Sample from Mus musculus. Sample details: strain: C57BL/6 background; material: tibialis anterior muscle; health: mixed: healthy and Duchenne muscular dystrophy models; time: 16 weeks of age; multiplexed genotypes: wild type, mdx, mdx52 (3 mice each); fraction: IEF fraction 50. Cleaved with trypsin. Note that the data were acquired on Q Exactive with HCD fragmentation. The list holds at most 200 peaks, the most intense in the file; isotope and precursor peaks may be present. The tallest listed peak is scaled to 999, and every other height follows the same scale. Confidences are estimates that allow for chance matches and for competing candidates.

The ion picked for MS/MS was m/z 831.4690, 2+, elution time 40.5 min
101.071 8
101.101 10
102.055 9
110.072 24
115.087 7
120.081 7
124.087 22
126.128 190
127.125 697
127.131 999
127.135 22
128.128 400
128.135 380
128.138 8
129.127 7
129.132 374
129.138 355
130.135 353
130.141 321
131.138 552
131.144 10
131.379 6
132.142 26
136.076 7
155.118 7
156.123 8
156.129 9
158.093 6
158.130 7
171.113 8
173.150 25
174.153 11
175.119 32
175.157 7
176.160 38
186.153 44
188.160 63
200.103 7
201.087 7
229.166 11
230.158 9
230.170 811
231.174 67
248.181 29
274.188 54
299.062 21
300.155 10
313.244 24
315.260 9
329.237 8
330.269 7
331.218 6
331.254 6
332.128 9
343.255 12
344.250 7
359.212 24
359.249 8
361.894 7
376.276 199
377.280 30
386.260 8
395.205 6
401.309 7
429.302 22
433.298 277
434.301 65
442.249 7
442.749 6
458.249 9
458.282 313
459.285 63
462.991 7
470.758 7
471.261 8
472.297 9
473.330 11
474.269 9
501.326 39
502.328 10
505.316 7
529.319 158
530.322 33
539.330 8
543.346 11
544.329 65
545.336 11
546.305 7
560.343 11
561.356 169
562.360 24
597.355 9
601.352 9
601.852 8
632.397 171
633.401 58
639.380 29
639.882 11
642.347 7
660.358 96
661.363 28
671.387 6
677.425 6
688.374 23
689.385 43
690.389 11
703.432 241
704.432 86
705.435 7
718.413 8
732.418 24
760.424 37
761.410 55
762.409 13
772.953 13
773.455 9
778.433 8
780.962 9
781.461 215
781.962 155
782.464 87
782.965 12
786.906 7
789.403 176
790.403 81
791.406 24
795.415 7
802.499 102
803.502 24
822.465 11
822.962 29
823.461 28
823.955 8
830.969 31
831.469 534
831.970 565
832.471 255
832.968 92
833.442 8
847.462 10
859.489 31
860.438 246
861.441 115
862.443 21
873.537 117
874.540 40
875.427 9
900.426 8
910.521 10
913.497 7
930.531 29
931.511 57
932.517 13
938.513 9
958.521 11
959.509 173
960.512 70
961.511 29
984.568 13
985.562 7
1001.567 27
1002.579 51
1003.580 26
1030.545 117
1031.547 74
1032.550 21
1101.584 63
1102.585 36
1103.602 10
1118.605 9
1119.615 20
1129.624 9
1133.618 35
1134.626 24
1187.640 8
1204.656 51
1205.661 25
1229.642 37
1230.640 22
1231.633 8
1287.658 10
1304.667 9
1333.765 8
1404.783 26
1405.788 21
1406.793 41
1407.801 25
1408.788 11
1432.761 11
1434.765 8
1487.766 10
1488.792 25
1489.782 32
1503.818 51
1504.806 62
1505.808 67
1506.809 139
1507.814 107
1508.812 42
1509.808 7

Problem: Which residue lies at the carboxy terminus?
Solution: It is lysine (K).

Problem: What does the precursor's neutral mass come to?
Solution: Computed: 1660.923 Da. Method: (m/z − 1.00728) × 2.

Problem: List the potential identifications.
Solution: [TMT6plex]-K[Succinyl]AMEAVAAQGK[TMT6plex] [90%]

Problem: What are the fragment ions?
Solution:
y1 376.276
y2 433.298
y3 561.356
y4 632.397
y5 703.432
y6 802.499
y7 873.537
y8 1002.579
y9 1133.618
y10 1204.656
b1 458.282
b2 529.319
b3 660.358
b4 789.403
b5 860.438
b6 959.509
b7 1030.545
b8 1101.584
b9 1229.642
y1-NH3 359.249
y3-H2O 543.346
y3-NH3 544.329
y8-H2O 984.568
y10-NH3 1187.640
b3-H2O 642.347
a2 501.326
a4 761.410
a6 931.511
prec-H2O²⁺ 822.465
prec-NH3²⁺ 822.962
prec²⁺ 831.469
int(AV) 171.113
int(AQ) 200.103
int(EA) 201.087
int(EAV) 300.155
int(AME) 332.128
Imm-Q 101.071
Imm-E 102.055
whole tag 230.170
tag reporter 126.128
tag reporter 127.125
tag reporter 127.131
tag reporter 127.135
tag reporter 128.128
tag reporter 128.135
tag reporter 128.138
tag reporter 129.127
tag reporter 129.132
tag reporter 129.138
tag reporter 130.135
tag reporter 130.141
tag reporter 131.138
tag reporter 131.144
tag reporter+i 132.142
whole tag+i 231.174
y1+i 377.280
y2+i 434.301
b1+i 459.285
a2+i 502.328
b2+i 530.322
y3-NH3+i 545.336
y3+i 562.360
y4+i 633.401
b3+i 661.363
y5+i 704.432
y5+2i 705.435
a4+i 762.409
b4+i 790.403
b4+2i 791.406
y6+i 803.502
prec-NH3²⁺+i 823.461
prec²⁺+i 831.970
prec²⁺+2i 832.471
prec²⁺+3i 832.968
b5+i 861.441
b5+2i 862.443
y7+i 874.540
a6+i 932.517
b6+i 960.512
b6+2i 961.511
y8+i 1003.580
b7+i 1031.547
b7+2i 1032.550
b8+i 1102.585
y9+i 1134.626
y10+i 1205.661
b9+i 1230.640
b9+2i 1231.633

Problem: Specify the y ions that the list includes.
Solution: y1, y2, y3, y4, y5, y6, y7, y8, y9 and y10.

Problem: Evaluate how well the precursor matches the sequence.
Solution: theoretical_mz=831.4685; error=+0.6 ppm.

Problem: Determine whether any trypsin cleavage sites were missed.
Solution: None.

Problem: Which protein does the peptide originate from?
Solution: Phosphoglycerate mutase 2 (Pgam2, O70250), residues 241 to 251; it is shared, with other genes numbering 1.